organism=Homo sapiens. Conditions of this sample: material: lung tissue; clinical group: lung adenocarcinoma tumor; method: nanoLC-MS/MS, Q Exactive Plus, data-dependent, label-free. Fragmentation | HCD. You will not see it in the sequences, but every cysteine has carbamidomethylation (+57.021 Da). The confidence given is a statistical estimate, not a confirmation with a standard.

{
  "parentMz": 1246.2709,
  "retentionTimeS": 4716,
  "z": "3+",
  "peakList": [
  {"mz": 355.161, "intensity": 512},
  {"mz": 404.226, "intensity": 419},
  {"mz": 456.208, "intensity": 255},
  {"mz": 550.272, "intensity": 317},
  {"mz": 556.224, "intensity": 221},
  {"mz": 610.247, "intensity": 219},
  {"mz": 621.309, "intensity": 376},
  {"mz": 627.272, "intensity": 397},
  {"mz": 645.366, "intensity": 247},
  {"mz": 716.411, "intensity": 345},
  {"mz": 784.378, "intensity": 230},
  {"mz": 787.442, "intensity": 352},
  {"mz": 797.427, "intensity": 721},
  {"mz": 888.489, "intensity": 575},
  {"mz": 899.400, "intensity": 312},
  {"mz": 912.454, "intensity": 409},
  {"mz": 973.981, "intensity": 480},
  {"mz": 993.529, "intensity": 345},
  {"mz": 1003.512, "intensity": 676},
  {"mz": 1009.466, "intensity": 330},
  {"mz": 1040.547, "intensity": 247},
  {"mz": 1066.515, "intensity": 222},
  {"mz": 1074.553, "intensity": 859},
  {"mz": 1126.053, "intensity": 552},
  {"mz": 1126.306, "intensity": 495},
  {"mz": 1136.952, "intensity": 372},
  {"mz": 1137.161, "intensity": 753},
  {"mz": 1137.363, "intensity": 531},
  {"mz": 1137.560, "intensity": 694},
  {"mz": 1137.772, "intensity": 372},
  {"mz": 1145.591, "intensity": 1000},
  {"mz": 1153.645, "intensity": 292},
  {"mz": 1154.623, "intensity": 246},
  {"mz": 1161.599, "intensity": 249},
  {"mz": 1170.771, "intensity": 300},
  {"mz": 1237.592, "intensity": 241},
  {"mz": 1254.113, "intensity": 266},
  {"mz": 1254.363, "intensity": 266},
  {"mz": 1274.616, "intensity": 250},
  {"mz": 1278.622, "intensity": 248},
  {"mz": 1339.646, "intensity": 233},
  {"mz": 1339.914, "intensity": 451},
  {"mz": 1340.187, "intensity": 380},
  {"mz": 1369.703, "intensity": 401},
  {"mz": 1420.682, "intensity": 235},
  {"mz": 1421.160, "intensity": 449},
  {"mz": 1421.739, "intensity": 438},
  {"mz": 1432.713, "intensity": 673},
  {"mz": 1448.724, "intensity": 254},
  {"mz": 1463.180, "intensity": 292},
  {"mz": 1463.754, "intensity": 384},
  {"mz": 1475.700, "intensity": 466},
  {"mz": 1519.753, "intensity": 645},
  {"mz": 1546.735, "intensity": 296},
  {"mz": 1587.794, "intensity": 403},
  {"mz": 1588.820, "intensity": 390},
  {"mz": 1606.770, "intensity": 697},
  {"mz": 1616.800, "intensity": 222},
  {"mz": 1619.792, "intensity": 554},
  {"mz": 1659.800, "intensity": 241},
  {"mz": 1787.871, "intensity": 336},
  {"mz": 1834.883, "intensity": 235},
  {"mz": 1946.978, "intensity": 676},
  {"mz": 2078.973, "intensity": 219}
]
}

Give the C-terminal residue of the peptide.
Arginine [R].

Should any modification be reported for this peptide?
No modifications to list.

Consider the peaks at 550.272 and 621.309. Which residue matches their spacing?
The separation is 71.037, consistent with alanine (A) at residue mass 71.037.

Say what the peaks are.
404.226 is y3+; 645.366 is y5+; 716.411 is y6+; 787.442 is y7+; 888.489 is y8+; 1003.512 is y9+; 1074.553 is y10+; 1145.591 is y11+; 1432.713 is y13+; 1519.753 is y14+; 1606.770 is y15+; 1834.883 is y17+; 550.272 is b5+; 621.309 is b6+; 784.378 is b7+; 899.400 is b8+; 1475.700 is b13+; 1546.735 is b14+; 1659.800 is b15+; 1009.466 is b18++; 1066.515 is b10-H2O+

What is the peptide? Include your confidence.
GHNQLAYDGKDYIALNEDLSSWTAADTAAQITQR
Match confidence: 90%

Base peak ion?
Assignment for m/z 1145.591: y11+, i.e. the last 11 residues (AADTAAQITQR), charge 1+.

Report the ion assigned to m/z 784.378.
m/z 784.378 is identified as b7+, representing the first 7 residues (GHNQLAY), charge 1+.